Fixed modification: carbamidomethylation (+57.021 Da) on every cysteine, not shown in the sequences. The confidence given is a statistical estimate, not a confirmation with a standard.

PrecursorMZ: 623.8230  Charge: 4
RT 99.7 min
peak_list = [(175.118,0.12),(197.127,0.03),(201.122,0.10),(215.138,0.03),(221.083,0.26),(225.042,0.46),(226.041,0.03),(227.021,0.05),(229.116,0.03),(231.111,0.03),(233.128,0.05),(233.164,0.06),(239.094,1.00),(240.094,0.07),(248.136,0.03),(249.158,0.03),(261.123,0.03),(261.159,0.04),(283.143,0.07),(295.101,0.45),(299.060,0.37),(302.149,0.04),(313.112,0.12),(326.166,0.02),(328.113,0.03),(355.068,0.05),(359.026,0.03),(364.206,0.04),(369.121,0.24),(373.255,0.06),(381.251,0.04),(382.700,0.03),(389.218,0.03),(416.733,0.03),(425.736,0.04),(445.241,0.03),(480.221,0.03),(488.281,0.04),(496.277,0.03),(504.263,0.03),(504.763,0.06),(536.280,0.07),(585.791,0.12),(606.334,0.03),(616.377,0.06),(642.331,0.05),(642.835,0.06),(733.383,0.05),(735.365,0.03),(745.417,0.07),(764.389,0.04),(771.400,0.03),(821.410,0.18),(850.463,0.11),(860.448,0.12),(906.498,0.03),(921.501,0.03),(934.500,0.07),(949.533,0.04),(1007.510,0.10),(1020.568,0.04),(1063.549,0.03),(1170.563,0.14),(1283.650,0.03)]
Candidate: DILHGIDGIQFIYFDEKDVVR
Est. probability: 99%
Next best: none
Mods: none | Calculated monoisotopic mass: 2491.2747 Da | Mass error: -4.7 ppm | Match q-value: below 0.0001 | From protein: PhoH-like protein (ybeZ, A0A0K2GJL4) | Position in protein: 285-305 | Taxon: Nitrospira moscoviensis | Stretches of unproven order: D1-I2, L3-G5, I6-D7, Q10-F11
Interpreted peaks: 175.12 (y(1)), 373.26 (y(3)), 488.28 (y(4)), 616.38 (y(5)), 745.42 (y(6)), 860.45 (y(7)), 1007.51 (y(8)), 504.26 (y(8)++), 1170.56 (y(9)), 585.79 (y(9)++), 1283.65 (y(10)), 642.33 (y(10)++), 229.12 (b(2)), 536.28 (b(5)), 764.39 (b(7)), 382.70 (b(7)++), 821.41 (b(8)), 934.50 (b(9)), 364.21 (y(6)-H2O++), 201.12 (a(2)), 906.50 (a(9)), 389.22 (internal IQF), 642.84 (y(10)++ isotope)

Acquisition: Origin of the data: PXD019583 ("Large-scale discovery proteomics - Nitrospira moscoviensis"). The sample is from Nitrospira moscoviensis. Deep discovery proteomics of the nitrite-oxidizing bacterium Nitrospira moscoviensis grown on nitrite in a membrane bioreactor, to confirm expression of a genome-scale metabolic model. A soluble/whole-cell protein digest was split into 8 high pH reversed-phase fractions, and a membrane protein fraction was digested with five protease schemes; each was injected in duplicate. Recorded for this sample: run type: fraction series; strain: M-1; genome: NZ_CP011801.1; material: cells; medium: NOB mineral salts medium with nitrite; setting: membrane bioreactor, steady state; extract: soluble protein fraction, high pH reversed-phase fractionated; fraction: high pH fraction 6. The proteins were cleaved with trypsin. The data come from Q Exactive.